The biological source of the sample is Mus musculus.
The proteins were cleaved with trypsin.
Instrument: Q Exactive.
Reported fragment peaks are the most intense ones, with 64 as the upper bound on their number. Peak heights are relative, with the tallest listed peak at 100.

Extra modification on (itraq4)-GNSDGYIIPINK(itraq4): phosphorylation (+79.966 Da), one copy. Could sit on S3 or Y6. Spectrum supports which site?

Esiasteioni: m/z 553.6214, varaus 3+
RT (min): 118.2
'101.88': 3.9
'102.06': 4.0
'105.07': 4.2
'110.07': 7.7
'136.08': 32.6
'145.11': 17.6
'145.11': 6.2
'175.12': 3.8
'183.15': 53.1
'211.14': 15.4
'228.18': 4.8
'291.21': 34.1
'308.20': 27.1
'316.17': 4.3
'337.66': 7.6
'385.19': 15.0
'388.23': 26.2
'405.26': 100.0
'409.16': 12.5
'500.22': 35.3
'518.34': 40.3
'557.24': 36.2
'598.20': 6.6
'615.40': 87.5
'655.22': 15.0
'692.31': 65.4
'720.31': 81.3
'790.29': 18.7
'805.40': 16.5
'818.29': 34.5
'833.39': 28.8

The modified residue is S3: (itraq4)-GNS(ph)DGYIIPINK(itraq4). Placement on S3 fits b4 at 598.20 and b5 at 655.22; placement on Y6 does not.

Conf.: secure
Peak annotations: 136.08 (immonium Y), 145.11 (intact tag), 183.15 (int. IP-CO), 211.14 (int. IP), 291.21 (y1), 308.20 (y4²⁺), 316.17 (b2), 385.19 (b3-H3PO4), 388.23 (y2-NH3), 405.26 (y2), 500.22 (b4-H3PO4), 518.34 (y3), 557.24 (b5-H3PO4), 598.20 (b4), 615.40 (y4), 655.22 (b5), 720.31 (b6-H3PO4), 790.29 (a6), 818.29 (b6), 833.39 (b7-H3PO4)